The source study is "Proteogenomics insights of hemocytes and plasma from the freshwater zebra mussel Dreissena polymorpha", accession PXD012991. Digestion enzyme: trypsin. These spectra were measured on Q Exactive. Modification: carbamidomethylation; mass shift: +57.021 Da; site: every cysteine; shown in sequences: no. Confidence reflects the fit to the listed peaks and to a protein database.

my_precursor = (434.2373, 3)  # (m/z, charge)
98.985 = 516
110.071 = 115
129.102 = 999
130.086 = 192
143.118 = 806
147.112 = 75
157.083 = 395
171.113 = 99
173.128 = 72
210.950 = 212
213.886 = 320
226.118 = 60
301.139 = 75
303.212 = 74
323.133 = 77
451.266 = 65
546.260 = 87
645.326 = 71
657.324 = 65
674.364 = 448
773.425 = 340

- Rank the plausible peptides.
  AVDNKVNAADRK (secure, 99%)

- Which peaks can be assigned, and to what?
  147.112: y1; 303.212: y2; 674.364: y6; 773.425: y7; 451.266: y8++; 171.113: b2; 129.102: y1-H2O; 130.086: y1-NH3; 657.324: y6-NH3; 143.118: a2

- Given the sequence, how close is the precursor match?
  The m/z should be 434.2371 in theory, so the error is +0.4 ppm.

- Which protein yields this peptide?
  Protein sleepless (DPMN_165756, A0A9D4EVI0), residues 58 to 69.